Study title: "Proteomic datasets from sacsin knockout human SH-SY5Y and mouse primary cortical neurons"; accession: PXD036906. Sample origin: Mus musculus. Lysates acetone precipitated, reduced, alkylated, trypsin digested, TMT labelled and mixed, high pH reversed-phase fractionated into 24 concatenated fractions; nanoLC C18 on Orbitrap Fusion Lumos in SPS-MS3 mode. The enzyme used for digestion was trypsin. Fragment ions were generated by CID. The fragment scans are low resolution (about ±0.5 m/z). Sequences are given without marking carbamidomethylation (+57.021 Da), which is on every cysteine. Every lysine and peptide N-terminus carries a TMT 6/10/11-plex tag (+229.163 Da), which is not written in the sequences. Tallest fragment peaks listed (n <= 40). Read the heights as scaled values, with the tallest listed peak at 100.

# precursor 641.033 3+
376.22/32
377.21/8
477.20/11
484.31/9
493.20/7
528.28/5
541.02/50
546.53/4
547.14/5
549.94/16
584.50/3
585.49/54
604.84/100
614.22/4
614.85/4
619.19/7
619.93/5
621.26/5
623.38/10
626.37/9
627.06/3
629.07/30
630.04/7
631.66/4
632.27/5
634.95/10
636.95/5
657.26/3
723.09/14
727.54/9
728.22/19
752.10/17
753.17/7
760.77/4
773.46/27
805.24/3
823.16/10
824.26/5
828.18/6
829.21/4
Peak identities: [(585.49, "b9^2+"), (541.02, "b8-H2O^2+ or b3-NH3"), (376.22, "y1"), (773.46, "b12^2+"), (752.10, "y4"), (549.94, "b8^2+"), (723.09, "b11^2+"), (477.20, "y2"), (823.16, "y5"), (634.95, "precursor-H2O^3+"), (484.31, "b7-H2O^2+"), (377.21, "y1 iso1"), (619.19, "y3-H2O"), (493.20, "b7^2+"), (753.17, "y4 iso1"), (824.26, "y5 iso1"), (805.24, "y5-H2O"), (657.26, "b4")]
First choice: SQLVQLSLADCTK (confidence 99%)
Mods: only the fixed ones; Chemical formula: C77[13C]8H147N19[15N]2O26S; Calculated mass: 1920.0756 Da; Share of listed intensity explained: 53%; Species: Mus musculus; Neutral mass: 1920.077 Da